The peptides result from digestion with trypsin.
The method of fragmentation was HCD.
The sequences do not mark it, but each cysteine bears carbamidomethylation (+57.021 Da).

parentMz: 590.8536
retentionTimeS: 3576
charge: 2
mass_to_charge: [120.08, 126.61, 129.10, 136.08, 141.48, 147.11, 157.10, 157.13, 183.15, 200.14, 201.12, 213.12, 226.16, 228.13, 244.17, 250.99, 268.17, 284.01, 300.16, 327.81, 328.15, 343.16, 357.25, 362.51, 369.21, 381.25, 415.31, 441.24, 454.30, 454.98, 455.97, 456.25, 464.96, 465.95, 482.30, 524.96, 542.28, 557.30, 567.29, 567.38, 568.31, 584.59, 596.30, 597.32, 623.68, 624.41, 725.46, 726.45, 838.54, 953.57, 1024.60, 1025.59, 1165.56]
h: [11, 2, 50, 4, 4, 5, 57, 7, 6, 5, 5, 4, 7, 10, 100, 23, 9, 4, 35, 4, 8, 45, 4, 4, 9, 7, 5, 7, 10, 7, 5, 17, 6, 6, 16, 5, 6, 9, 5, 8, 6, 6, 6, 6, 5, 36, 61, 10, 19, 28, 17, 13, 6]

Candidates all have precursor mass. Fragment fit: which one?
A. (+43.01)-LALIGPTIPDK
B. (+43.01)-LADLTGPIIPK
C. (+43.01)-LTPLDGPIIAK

(B)
Matched b and y ions stand at 6 for A, 14 for B and 3 for C.

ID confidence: 99%
Peak identities: 129.10 a1, 147.11 y1, 157.10 b1, 200.14 a2, 226.16 y2-H2O, 228.13 b2, 244.17 y2, 268.17 int GPI, 300.16 int ADL, 343.16 b3, 357.25 y3, 369.21 int LTGP, 381.25 int GPII, 456.25 b4, 557.30 b5, 567.38 y5, 596.30 b6-H2O, 624.41 y6, 725.46 y7, 838.54 y8, 953.57 y9, 1024.60 y10